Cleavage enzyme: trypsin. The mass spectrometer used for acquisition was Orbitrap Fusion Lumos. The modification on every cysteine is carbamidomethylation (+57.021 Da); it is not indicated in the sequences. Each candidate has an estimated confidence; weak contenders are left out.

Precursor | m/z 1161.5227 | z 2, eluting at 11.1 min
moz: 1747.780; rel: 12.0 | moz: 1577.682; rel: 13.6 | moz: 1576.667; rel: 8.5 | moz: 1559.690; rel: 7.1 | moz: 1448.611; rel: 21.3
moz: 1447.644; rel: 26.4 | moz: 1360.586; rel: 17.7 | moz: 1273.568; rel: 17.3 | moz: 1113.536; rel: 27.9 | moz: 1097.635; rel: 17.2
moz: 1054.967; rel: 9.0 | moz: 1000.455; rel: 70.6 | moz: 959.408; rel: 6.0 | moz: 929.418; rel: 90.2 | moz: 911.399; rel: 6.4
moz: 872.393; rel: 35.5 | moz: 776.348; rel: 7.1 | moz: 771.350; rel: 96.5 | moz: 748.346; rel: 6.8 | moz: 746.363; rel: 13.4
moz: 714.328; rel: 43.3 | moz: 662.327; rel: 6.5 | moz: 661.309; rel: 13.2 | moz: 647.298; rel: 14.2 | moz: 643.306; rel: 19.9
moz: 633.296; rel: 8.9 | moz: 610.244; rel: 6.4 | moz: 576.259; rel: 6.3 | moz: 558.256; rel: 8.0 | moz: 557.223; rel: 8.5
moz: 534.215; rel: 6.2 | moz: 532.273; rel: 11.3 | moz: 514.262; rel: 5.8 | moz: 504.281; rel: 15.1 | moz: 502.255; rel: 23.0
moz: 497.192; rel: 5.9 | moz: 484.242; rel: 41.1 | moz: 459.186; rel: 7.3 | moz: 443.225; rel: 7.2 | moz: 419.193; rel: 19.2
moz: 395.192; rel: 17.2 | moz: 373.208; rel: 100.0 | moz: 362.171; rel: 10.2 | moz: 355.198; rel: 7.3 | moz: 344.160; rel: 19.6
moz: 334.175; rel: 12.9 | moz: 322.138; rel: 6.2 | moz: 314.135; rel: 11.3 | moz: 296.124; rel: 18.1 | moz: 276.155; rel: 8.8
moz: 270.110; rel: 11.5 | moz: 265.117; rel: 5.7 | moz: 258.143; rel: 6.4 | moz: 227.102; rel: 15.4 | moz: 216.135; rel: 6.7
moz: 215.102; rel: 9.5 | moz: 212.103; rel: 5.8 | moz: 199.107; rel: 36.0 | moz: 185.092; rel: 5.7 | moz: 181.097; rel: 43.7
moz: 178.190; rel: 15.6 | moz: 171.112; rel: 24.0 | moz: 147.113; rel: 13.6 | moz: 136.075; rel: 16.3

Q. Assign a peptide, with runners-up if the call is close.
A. VDPTYGLESSCIAGTGPDEPEK (high, 99%)

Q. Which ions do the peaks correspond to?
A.
y3	373.21
y7	771.35
y9	929.42
y10	1000.46
PT-H2O internal	181.10
y6	714.33
y4-H2O	484.24
PT internal	199.11
y8	872.39
y11	1113.54
y14	1447.64
GL internal	171.11
y4	502.26
PTY-H2O internal	344.16
PTYG internal	419.19
DPT-H2O internal	296.12
y13	1360.59
y12	1273.57
b4-H2O	395.19
imm. Y	136.08
EP internal	227.10
y1	147.11
y15 iso1	1577.68
b7	746.36
YGL internal	334.18
GPD internal	270.11
DPT internal	314.14
PTYGL internal	532.27
PTY internal	362.17
b2	215.10
y2	276.16
y15	1576.67
b5-H2O	558.26
y3-H2O	355.20
y2-H2O	258.14
y9-H2O	911.40
b5	576.26
TYG internal	322.14
TY internal	265.12

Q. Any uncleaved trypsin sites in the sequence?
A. No missed cleavages.

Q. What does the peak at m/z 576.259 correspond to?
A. m/z: 576.259 | Ion: b5 | Description: the first 5 residues (VDPTY), charge 1+

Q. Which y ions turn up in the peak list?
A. y1, y2, y3, y4, y6, y7, y8, y9, y10, y11, y12, y13, y14 and y15.